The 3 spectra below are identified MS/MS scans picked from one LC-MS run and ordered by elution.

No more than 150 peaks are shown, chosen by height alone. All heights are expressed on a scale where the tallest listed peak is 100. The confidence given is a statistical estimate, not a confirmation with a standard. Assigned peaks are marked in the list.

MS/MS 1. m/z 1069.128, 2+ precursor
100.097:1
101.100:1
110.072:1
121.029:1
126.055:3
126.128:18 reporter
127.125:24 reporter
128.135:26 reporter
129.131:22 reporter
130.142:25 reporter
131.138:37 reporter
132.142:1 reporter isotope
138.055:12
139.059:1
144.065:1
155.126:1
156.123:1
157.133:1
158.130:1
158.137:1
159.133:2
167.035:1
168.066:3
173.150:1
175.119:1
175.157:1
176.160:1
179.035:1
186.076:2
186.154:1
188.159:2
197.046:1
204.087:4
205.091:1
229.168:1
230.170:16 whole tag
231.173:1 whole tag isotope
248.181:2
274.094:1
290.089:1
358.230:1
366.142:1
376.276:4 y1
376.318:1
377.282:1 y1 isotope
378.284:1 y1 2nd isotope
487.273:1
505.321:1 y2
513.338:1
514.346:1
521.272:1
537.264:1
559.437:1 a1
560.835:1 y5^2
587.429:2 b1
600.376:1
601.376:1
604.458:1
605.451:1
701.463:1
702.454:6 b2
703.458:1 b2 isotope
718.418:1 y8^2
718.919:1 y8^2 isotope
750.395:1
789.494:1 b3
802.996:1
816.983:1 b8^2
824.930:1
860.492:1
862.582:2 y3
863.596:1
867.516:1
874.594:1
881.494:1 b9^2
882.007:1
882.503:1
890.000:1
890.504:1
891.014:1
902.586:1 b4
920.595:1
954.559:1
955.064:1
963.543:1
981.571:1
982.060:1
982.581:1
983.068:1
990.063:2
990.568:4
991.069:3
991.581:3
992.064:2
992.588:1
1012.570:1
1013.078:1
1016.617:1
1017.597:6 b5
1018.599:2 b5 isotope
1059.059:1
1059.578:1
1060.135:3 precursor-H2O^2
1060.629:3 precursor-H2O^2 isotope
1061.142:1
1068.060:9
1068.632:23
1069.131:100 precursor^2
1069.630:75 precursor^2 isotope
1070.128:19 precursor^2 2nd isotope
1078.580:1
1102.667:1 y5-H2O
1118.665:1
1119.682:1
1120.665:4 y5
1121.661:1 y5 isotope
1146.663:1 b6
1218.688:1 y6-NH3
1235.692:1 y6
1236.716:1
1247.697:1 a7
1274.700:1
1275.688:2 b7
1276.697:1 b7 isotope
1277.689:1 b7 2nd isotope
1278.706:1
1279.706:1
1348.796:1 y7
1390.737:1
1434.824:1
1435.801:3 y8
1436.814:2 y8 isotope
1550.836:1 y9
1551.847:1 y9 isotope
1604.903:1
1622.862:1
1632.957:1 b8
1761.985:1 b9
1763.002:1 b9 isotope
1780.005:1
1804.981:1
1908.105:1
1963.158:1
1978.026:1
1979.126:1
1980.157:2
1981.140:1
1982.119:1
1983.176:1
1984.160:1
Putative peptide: (tmt)-K(tmt)DSLDEEK(tmt)EK(tmt) - firm, 99%
Formula: C82[13C]16H165N17[15N]4O30
Organism: Bos taurus

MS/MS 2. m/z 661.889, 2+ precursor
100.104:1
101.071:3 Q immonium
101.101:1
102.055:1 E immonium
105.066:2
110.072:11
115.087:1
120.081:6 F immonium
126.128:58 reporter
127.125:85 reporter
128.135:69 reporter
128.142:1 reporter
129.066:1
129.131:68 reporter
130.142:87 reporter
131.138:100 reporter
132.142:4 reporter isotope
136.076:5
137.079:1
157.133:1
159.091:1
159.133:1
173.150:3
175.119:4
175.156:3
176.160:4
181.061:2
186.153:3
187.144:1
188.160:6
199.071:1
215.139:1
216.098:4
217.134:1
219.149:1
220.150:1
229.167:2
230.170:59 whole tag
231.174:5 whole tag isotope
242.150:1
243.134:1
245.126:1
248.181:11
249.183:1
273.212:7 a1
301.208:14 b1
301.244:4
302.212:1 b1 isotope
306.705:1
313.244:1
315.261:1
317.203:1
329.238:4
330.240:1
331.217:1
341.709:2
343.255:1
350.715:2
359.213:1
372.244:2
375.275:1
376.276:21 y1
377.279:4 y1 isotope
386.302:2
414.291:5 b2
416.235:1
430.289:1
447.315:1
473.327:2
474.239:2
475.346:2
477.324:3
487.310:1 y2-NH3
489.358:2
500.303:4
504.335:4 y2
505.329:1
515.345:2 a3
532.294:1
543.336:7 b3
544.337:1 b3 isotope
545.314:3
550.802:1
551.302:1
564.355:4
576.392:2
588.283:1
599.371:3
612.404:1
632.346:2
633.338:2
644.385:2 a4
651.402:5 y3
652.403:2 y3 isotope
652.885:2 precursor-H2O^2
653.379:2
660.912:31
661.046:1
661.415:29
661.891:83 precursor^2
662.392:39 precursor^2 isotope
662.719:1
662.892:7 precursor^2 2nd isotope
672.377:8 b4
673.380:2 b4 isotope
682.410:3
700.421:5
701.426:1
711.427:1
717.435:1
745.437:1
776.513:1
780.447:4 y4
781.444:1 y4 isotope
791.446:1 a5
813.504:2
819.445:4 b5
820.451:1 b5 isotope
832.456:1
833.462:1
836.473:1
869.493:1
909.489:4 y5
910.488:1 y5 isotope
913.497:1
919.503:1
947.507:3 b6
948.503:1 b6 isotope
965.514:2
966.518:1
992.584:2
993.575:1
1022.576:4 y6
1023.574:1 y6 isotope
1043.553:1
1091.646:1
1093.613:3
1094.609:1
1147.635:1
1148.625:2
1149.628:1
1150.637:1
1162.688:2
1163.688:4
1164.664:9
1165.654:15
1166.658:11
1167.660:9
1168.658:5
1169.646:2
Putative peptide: (tmt)-ALEEFQK(tmt) - firm, 99%
Formula: C55[13C]8H101N11[15N]2O17
Organism: Bos taurus
Probably mixed in: (tmt)-VSESLSLK(tmt) (2+), giving y2 489.358, b3 545.314, y3 576.392, b4 632.346, y5 776.513, y7 992.584

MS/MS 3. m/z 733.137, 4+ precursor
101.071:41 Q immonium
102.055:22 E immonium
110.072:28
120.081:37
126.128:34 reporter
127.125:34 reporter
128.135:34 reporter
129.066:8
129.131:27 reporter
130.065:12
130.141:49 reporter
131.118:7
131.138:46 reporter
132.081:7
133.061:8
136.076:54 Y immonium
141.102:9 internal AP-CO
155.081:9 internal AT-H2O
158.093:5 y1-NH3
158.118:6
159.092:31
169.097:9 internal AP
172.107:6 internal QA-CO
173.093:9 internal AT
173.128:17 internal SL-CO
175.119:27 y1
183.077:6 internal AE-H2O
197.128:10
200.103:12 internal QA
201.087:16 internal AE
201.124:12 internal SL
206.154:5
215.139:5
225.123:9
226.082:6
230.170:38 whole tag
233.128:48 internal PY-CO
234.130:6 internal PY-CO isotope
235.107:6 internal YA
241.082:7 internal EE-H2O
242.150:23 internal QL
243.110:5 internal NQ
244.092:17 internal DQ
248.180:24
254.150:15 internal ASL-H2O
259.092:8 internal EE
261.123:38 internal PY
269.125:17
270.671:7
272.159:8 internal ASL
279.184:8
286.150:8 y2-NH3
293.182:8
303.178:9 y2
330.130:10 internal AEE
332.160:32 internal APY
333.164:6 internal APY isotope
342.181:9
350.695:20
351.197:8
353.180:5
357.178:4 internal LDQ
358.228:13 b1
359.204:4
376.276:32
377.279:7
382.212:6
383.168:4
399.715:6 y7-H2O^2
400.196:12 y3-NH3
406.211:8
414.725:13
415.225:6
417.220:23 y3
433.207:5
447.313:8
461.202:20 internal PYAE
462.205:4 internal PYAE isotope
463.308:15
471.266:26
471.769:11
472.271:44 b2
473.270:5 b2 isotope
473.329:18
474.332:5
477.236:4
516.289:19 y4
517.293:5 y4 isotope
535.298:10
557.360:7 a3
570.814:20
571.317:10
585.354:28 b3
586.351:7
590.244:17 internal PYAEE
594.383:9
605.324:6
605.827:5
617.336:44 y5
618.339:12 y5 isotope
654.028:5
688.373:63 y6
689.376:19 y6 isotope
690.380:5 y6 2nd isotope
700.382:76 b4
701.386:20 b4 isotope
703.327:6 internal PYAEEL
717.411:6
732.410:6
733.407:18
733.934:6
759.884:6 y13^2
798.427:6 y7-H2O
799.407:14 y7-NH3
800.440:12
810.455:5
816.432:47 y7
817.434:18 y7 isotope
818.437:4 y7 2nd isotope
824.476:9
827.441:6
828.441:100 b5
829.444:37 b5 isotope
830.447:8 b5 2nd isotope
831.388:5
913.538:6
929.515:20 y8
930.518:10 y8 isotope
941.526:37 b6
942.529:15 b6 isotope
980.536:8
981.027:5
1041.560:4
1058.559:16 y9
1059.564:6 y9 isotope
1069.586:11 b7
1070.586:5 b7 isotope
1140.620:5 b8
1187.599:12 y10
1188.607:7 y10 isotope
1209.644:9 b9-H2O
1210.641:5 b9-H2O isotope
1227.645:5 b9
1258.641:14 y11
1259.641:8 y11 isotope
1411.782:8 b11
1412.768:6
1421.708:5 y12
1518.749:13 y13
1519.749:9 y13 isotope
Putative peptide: (tmt)-QNLDQLQASLAPYAEELQATVNQR - firm, 99%
Formula: C123[13C]4H206N35[15N]O43
Organism: Bos taurus

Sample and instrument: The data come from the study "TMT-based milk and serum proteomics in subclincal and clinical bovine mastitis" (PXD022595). The material is from Bos taurus. The sample: material: serum. Proteolysis was carried out with trypsin. Analysis was carried out on Q Exactive.